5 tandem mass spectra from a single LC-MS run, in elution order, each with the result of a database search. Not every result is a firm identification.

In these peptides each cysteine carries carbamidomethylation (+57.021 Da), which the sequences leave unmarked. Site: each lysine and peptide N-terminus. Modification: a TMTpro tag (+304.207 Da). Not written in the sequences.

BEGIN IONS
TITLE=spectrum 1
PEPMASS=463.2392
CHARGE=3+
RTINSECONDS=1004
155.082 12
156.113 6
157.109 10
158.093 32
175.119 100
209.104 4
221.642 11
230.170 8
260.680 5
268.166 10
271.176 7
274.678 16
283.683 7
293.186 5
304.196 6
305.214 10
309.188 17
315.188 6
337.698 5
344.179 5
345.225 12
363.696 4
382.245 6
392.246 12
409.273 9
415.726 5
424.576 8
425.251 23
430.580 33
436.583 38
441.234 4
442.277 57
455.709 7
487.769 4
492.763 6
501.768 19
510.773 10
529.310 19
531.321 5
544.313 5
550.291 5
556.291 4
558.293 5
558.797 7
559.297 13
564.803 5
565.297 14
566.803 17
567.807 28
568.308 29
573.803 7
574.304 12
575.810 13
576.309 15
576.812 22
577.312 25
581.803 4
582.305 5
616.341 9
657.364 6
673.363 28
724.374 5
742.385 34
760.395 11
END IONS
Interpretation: SRS[Phospho]GSSPGLR - almost certain, 99%
Peak assignments: 175.119 (y1+), 345.225 (y3+), 442.277 (y4+), 221.642 (y4++), 529.310 (y5+), 616.341 (y6+), 673.363 (y7+), 392.246 (b1+), 274.678 (b2++), 157.109 (y1-H2O+), 158.093 (y1-NH3+), 271.176 (y2-NH3+), 425.251 (y4-NH3+), 742.385 (y8-H3PO4+), 531.321 (b2-NH3+), 309.188 (b3-H3PO4++), 337.698 (b4-H3PO4++), 501.768 (b8-H3PO4++), 430.580 (p-H3PO4+++), 155.082 (internal PG), 268.166 (internal PGL), 305.214 (intact tag)

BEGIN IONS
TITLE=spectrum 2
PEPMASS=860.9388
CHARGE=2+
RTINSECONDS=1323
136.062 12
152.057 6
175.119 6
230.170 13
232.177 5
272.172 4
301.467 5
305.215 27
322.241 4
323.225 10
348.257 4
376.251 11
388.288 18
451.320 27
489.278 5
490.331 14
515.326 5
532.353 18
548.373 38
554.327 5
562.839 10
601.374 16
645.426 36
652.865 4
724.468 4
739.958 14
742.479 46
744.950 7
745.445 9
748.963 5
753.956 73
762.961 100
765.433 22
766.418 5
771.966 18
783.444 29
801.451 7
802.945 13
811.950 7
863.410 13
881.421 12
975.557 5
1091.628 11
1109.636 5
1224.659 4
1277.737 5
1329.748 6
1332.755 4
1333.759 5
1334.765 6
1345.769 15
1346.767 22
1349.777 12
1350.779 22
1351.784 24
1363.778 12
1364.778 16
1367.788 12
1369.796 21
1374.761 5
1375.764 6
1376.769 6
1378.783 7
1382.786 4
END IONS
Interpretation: no peptide assigned

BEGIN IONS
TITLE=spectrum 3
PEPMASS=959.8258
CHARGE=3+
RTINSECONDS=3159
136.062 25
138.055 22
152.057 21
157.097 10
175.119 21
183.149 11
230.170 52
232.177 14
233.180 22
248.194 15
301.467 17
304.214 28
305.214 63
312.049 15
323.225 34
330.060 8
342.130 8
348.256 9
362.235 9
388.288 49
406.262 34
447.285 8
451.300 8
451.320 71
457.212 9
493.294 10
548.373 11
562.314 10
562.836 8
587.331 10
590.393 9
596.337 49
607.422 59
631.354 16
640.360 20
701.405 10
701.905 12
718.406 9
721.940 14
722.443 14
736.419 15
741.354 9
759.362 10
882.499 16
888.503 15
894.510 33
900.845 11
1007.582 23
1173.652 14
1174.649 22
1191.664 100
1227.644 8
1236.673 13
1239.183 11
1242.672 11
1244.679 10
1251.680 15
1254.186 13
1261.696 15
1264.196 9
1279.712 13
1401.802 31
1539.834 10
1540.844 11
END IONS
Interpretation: unidentified

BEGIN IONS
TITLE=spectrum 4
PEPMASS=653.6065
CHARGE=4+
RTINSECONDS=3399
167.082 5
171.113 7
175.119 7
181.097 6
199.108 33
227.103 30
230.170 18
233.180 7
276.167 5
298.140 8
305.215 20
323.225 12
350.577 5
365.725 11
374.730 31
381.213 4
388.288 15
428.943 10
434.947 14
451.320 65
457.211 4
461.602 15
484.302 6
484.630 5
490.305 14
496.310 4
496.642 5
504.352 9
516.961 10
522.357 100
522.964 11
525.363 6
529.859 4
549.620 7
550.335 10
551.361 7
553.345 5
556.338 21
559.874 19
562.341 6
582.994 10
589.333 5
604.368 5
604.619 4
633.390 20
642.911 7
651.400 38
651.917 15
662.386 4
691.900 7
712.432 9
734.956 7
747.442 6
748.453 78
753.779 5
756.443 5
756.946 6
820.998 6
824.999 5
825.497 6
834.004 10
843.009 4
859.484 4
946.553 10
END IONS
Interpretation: none found

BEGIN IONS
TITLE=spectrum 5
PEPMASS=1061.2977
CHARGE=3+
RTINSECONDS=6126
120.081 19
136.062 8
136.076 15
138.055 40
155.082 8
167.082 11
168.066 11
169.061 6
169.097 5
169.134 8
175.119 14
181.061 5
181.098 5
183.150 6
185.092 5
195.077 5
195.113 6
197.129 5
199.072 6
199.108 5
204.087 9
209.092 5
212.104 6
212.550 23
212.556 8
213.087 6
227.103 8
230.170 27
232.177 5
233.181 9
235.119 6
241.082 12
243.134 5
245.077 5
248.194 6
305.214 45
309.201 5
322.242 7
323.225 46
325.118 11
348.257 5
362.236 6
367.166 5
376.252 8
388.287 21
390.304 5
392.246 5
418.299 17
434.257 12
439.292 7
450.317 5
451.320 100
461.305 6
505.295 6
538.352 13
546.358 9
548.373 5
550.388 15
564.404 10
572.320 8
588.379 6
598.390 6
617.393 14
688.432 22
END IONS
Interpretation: unknown

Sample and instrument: The biological material was derived from Mus musculus. Cells were lysed, digested, desalted and labelled with TMT16, then pooled. The pool was separated by high-pH HPLC into 40 fractions concatenated to 20. Phosphopeptides were enriched with TiO2 and analysed on a Q Exactive HF. Conditions of this sample: run type: fraction series; material: leukemia cells from xenograft; health: CRLF2-rearranged Ph-like B-cell acute lymphoblastic leukemia; treatment: ruxolitinib in vivo; extract: TiO2 phosphopeptide enrichment; mixed channels: ruxolitinib 0, 3, 7, 28, 56 days in two xenograft models; fraction: 20. Digestion: trypsin. Fragmentation was carried out by HCD, with Q Exactive HF as the instrument.